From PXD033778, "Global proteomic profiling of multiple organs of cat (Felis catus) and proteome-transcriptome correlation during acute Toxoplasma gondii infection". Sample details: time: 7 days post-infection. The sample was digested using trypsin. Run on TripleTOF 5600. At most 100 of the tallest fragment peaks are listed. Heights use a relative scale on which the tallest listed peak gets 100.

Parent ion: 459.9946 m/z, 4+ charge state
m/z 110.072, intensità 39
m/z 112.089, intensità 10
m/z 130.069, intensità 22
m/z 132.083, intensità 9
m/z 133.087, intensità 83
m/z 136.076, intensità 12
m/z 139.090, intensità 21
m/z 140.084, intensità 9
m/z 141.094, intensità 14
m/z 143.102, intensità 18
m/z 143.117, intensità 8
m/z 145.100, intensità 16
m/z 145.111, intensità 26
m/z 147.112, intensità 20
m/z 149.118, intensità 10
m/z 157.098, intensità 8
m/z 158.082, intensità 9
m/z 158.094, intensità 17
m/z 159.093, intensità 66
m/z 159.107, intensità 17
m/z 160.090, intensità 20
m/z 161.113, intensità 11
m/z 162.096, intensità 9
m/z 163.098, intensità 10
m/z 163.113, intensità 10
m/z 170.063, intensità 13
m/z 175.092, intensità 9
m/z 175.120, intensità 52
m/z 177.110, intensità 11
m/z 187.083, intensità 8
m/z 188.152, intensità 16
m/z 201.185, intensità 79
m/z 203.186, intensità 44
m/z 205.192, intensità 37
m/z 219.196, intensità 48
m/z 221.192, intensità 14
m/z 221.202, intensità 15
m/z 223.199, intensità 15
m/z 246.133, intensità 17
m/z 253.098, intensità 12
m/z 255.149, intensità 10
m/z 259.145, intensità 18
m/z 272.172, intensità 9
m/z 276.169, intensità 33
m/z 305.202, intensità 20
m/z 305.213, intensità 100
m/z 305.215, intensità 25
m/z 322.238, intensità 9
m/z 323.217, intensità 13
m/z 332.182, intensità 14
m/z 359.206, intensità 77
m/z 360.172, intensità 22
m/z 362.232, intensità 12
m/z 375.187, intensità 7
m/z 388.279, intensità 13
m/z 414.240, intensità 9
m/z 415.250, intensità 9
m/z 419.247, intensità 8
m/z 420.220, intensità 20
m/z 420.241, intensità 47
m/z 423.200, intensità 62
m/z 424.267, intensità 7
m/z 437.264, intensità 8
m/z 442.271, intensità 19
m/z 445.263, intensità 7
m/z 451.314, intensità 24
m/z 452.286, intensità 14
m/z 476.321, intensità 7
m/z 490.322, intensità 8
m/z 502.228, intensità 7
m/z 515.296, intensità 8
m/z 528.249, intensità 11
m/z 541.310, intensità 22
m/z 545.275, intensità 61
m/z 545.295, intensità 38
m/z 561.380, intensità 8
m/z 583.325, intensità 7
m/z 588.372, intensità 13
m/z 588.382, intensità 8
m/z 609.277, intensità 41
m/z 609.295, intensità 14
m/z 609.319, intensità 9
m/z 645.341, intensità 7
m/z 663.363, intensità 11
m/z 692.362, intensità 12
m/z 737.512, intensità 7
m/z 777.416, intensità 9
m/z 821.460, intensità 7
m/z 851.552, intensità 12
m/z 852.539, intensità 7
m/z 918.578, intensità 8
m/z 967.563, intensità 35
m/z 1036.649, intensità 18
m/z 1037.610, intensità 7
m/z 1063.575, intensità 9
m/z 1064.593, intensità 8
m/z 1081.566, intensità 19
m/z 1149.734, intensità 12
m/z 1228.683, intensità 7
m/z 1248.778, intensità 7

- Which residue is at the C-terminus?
  It is arginine (R).

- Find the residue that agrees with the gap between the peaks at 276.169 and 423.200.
  Gap of 147.031 observed, consistent with residue mass 147.035 for methionine (M) with oxidation.

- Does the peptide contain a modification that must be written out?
  Yes, it carries an iTRAQ 8-plex tag on the N-terminus, an iTRAQ 8-plex tag on K2 and oxidation on M7.

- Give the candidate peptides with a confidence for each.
  (itraq8)-DK(itraq8)DNFWM(ox)TR
P(correct): 0.90

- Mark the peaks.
  305.213 tag ion; 359.206 y3-CH4SO; 159.093 imm. W; 423.200 y3; 175.120 y1; 420.241 b1; 609.277 y4; 967.563 b3; 276.169 y2; 541.310 b4^2+; 259.145 y2-NH3; 158.094 y1-NH3; 1064.593 b4-NH3; 852.539 b2; 1228.683 b5